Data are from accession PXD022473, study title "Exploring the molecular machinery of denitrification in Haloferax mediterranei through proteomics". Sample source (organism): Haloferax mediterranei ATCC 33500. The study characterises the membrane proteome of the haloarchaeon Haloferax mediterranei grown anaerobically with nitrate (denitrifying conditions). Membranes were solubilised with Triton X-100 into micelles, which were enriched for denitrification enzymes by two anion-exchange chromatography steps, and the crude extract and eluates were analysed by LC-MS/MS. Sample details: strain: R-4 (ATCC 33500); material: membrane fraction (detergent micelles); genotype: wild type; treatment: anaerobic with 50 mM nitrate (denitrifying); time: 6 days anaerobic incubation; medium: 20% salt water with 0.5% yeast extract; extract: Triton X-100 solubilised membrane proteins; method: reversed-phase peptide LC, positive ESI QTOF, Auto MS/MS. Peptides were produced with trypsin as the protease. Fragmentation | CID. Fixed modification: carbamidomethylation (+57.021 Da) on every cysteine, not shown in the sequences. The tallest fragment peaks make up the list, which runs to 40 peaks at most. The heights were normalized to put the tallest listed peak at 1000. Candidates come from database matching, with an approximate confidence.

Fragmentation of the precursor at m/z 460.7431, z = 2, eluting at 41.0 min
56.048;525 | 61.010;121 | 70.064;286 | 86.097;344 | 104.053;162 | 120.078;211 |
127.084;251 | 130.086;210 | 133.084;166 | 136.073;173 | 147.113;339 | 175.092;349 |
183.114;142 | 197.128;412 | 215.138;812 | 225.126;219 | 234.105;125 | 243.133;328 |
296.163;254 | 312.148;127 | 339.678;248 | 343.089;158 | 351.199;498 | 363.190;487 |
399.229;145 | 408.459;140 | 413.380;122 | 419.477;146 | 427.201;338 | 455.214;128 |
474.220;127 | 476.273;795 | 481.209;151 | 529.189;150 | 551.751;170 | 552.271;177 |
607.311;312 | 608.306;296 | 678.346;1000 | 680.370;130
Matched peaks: imm. L/I at 86.097 | imm. M at 104.053 | y1-NH3 at 130.086 | y1 at 147.113 | a2 at 215.138 | b2-H2O at 225.126 | b2 at 243.133 | b3-H2O at 296.163 | y6++ at 339.678 | y3 at 363.190 | b4-H2O at 427.201 | y4 at 476.273 | y5 at 607.311 | y6 at 678.346
Possible peptides:
1. EIAMLSEK [99%]
Modified residues: none | Precursor error: +3.4 ppm | Matched intensity: 52% | Cleavages seen: 5 of 7 | From protein: Uncharacterized protein (HFX_1087, I3R3J3) | Observed mass: 919.472 Da | Order not fixed by the main ion series: E1-I2, S6-E7